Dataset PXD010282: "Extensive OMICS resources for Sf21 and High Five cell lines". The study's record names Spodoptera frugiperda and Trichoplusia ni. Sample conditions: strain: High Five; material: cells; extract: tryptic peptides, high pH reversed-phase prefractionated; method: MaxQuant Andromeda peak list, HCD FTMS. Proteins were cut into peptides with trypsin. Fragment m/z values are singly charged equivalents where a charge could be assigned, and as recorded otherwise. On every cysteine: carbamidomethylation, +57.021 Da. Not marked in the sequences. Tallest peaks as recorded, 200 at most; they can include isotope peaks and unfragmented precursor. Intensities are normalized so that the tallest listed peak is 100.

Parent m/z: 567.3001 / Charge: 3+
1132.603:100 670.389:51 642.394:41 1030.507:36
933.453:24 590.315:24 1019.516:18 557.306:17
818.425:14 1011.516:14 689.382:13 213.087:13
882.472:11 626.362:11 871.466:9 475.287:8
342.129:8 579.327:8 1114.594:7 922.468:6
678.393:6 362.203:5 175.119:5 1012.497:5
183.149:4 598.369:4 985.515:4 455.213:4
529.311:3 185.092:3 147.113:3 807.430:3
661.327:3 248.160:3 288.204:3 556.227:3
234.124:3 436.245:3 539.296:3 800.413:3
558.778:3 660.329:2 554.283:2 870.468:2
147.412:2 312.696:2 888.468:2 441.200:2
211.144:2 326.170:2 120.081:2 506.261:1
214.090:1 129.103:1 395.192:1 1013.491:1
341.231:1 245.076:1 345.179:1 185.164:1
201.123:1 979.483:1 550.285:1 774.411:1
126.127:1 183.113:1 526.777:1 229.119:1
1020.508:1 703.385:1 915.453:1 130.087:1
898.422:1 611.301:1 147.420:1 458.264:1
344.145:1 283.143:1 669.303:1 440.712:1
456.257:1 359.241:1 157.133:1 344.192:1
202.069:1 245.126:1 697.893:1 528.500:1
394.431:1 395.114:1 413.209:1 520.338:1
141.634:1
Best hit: ALRDTLPN(+0.98)EVDLNTK, probability 99%
Modifications: deamidation on N8
Formula: C72H122N20O27
Calculated monoisotopic mass: 1698.8788 Da
Precursor mass error: -0.2 ppm
Intensity explained: 59%
Backbone bonds with an ion: 12 of 14
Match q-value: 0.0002
Precursor neutral mass: 1698.878 Da
Stretches of unproven order: A1-R3
What each peak is: y1-H2O 129.103 | y1-NH3 130.087 | y1 147.113 | a2 157.133 | internal LP-CO 183.149 | internal PN(+0.98)-CO 185.092 | internal EV-CO 201.123 | internal LP 211.144 | internal PN(+0.98) 213.087 | internal PN(+0.98) 13C 214.090 | internal EV 229.119 | internal N(+0.98)E 245.076 | y2 248.160 | internal LPN(+0.98) 326.170 | b3 341.231 | internal PN(+0.98)E 342.129 | internal N(+0.98)EV 344.145 | y3-H2O 344.192 | y3-NH3 345.179 | y3 362.203 | internal PN(+0.98)EV 441.200 | internal LPN(+0.98)E 455.213 | b4 456.257 | y4-NH3 458.264 | y4 475.287 | b9^2 506.261 | a5 529.311 | b5-H2O 539.296 | internal PN(+0.98)EVD 556.227 | b5 557.306 | y5 590.315 | a6 642.394 | b6 670.389 | y6 689.382 | y7-H2O 800.413 | y7 818.425 | b8 882.472 | y8 933.453 | b9 1011.516 | y9-H2O 1012.497 | y9 1030.507